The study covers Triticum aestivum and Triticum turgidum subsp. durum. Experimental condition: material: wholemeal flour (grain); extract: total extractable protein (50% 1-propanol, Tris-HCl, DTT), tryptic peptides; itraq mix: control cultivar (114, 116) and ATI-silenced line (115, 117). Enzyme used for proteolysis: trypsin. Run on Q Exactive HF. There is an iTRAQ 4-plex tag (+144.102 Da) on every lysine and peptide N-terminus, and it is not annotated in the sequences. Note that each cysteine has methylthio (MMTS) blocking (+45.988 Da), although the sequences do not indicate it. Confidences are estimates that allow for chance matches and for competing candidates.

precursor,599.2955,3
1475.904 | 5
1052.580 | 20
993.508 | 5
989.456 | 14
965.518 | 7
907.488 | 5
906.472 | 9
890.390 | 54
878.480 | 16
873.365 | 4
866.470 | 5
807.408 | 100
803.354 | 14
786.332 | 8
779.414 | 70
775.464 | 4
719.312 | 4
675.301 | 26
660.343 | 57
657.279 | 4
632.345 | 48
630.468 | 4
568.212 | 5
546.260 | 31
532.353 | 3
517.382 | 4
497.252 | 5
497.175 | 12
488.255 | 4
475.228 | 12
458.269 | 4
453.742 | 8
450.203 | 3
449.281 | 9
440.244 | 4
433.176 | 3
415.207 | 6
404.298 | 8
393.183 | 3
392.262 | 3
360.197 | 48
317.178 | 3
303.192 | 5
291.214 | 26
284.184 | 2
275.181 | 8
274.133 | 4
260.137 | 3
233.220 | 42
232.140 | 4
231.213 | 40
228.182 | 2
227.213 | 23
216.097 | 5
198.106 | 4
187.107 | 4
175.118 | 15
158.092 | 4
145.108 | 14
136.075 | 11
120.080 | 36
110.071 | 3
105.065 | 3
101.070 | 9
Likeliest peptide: RCPLFVSQEADGQR
How sure: almost certain
Alternative assignments: none close
PTMs: only the fixed ones
Molecular formula: C72[13C]3H122N23[15N]O23S2
Theoretical neutral mass: 1794.8627 Da
Mass error: +1.1 ppm
Matched intensity: 69%
Backbone bonds with an ion: 11 of 13
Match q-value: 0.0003
Precursor neutral mass: 1794.865 Da
Annotated peaks: 101.070 [immonium Q] | 120.080 [immonium F] | 145.108 [tag ion] | 158.092 [y1-17] | 175.118 [y1] | 187.107 [internal VS] | 216.097 [internal SQ] | 274.133 [b3^2] | 360.197 [y3] | 393.183 [y7-18^2] | 433.176 [b2-17] | 450.203 [b2] | 453.742 [b6^2] | 475.228 [y4] | 488.255 [b7-18^2] | 497.252 [b7^2] | 546.260 [y5] | 632.345 [a4] | 660.343 [b4] | 675.301 [y6] | 779.414 [a5] | 786.332 [y7-17] | 803.354 [y7] | 807.408 [b5] | 873.365 [y8-17] | 878.480 [a6] | 890.390 [y8] | 906.472 [b6] | 965.518 [a7] | 989.456 [y9] | 993.508 [b7]